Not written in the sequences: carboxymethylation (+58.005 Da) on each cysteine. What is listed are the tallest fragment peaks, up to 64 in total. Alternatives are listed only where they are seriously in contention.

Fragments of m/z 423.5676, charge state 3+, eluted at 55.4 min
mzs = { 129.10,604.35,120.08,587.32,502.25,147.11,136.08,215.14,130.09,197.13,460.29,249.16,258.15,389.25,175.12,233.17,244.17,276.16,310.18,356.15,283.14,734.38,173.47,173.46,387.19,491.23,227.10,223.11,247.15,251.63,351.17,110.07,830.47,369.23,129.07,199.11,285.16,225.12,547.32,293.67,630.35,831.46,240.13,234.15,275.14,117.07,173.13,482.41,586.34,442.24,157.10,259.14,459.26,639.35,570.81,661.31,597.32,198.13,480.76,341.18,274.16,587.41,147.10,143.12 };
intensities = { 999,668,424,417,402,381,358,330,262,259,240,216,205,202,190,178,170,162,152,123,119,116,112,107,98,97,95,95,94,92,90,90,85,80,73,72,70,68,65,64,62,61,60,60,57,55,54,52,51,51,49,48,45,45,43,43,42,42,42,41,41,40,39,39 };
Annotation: 120.08 imm(F), 129.10 y1-H2O, 130.09 y1-NH3, 136.08 imm(Y), 147.11 y1, 251.63 y4²⁺, 258.15 y2-H2O, 275.14 b2-NH3, 356.15 int PEE, 387.19 y3-H2O, 480.76 y8-NH3²⁺, 502.25 y4, 630.35 y5, 639.35 b5, 830.47 y7
Leading candidate: KYFSLKPEEK, 99%
Chemical formula: C60H93N13O17; Precursor mass error: -0.2 ppm; From protein: CD2-associated protein (CD2AP, Q9Y5K6); Taxon: Homo sapiens; Neutral mass: 1267.681 Da

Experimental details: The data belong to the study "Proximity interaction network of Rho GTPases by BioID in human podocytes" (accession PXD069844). Sample organism: Homo sapiens. Recorded for this sample: material: immortalized podocytes, streptavidin pulldown; treatment: BioID bait Rac1; genotype: wild type. Digestion was done with trypsin. Source instrument: Orbitrap Fusion.